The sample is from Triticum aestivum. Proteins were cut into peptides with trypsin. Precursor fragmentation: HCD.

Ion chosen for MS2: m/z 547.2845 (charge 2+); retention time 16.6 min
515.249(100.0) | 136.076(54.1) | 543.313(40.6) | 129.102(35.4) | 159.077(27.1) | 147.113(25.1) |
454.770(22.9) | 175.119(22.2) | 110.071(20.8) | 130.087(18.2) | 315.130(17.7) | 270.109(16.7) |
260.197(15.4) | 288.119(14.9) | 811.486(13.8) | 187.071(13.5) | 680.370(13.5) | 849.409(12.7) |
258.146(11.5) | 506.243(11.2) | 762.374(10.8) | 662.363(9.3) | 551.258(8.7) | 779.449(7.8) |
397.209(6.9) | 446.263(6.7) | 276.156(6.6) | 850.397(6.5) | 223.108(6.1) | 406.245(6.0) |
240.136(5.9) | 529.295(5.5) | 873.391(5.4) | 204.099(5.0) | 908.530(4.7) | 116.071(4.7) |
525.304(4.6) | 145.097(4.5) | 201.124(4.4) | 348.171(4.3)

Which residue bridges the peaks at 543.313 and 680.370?
The match is histidine (H): gap 137.057, residue mass 137.059.

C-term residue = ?
It is lysine (K).

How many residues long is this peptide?
The peptide is 10 residues long.

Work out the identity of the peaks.
  147.113 y1 +K
  276.156 y2 +E
  446.263 y4 +GI
  543.313 y5 +P
  680.370 y6 +H
  779.449 y7 +V
  187.071 b2 +DA
  315.130 b3 +Q
  551.258 b5 +VH
  129.102 y1-H2O
  130.087 y1-NH3
  258.146 y2-H2O
  525.304 y5-H2O
  662.363 y6-H2O
  159.077 a2
  397.209 PGIE internal
  110.071 imm(H)

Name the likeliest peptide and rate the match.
{"DAQVHPGIEK": "secure"}

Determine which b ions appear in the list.
b2, b3 and b5.

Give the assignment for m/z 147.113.
m/z 147.113 is assigned as y1, that is, the last residue (K), charge 1+.

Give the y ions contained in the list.
y1, y2, y4, y5, y6 and y7.

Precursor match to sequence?
With a calculated m/z of 547.2855, the error comes to -1.8 ppm.